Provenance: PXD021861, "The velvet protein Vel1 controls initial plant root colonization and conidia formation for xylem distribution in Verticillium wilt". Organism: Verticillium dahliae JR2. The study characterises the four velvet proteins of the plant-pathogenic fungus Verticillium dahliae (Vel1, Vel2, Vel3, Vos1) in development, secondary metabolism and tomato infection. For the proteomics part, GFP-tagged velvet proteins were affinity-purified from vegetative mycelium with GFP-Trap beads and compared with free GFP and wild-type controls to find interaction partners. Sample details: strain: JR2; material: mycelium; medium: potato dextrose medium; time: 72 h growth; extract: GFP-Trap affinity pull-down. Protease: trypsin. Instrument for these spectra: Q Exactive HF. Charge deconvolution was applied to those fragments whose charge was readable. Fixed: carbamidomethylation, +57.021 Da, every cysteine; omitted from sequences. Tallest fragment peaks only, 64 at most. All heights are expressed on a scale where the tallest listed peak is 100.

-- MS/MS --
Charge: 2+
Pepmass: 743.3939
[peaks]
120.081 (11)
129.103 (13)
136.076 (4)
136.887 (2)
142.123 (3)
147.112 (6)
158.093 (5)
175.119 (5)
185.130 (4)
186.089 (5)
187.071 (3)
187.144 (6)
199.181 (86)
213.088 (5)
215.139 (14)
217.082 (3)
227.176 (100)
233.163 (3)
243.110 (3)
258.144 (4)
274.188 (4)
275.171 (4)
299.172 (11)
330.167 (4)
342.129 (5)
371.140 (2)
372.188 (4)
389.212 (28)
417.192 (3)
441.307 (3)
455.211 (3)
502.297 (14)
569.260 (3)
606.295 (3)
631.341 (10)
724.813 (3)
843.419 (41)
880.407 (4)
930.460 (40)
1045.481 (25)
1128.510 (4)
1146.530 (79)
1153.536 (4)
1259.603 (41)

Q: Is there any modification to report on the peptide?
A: Modifications to report: none.

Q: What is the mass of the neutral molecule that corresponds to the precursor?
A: That works out to 1484.773 Da: (m/z − 1.00728) × 2.

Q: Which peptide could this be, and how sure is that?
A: ILITDSPDEINQK, probability 0.99

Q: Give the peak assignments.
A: 147.112 is y1+; 275.171 is y2+; 389.212 is y3+; 502.297 is y4+; 631.341 is y5+; 843.419 is y7+; 930.460 is y8+; 1045.481 is y9+; 1146.530 is y10+; 1259.603 is y11+; 227.176 is b2+; 441.307 is b4+; 129.103 is y1-H2O+; 258.144 is y2-NH3+; 372.188 is y3-NH3+; 1128.510 is y10-H2O+; 199.181 is a2+; 187.144 is internal IT-CO; 213.088 is internal PD; 215.139 is internal IT; 217.082 is internal TD; 243.110 is internal NQ; 330.167 is internal ITD; 342.129 is internal PDE; 455.211 is internal PDEI; 569.260 is internal PDEIN

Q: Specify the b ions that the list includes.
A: b2 and b4.